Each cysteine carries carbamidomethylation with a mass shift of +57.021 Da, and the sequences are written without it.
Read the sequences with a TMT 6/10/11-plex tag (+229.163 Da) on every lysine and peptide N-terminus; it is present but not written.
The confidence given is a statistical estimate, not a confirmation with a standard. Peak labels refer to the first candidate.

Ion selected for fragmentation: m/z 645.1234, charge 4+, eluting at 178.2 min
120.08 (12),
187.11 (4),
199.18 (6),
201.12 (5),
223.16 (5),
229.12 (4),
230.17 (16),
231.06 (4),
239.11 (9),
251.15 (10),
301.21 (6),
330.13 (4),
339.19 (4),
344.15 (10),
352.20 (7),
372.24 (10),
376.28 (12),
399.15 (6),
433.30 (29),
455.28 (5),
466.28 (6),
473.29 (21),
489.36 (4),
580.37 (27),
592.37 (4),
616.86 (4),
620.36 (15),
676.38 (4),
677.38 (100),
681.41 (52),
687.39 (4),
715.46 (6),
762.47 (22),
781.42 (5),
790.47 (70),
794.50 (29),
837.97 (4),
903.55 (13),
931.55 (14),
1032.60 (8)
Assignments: 120.08 is Imm-F, 187.11 is internal VS, 201.12 is internal SL, 223.16 is internal HL-CO, 229.12 is internal LD, 230.17 is cleaved tag, 231.06 is internal DD, 239.11 is internal TH, 251.15 is internal HL, 301.21 is b1, 330.13 is internal DDV, 344.15 is internal LDD, 352.20 is internal LTH, 372.24 is b2, 376.28 is y1, 433.30 is y2, 455.28 is b3-H2O, 466.28 is y6²⁺, 473.29 is b3, 580.37 is y3, 592.37 is a4, 616.86 is y9²⁺, 620.36 is b4, 677.38 is b5, 681.41 is y4, 762.47 is a6, 781.42 is y12²⁺, 790.47 is b6, 794.50 is y5, 837.97 is y13²⁺, 903.55 is b7, 931.55 is y6, 1032.60 is y7
Possible sequences:
#1 AATFGLILDDVSLTHLTFGK (near certain, 99%)
PTMs: only the fixed ones
Theoretical neutral mass: 2576.4620 Da
Intensity explained: 94%
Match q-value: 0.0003
Protein match: Prohibitin 1 (PHB1, P35232)
Protein positions: 158-177
Observed mass: 2576.464 Da

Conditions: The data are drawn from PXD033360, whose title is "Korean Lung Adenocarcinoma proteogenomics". The sample was prepared from Homo sapiens. Sample conditions: material: lung tissue; clinical group: never-smoker lung adenocarcinoma without EGFR or ALK alteration; extract: tryptic peptides, high-pH reversed-phase fraction, global proteome; fraction: 20. Proteins were subjected to digestion with trypsin. How were the spectra acquired? On Q Exactive, using HCD.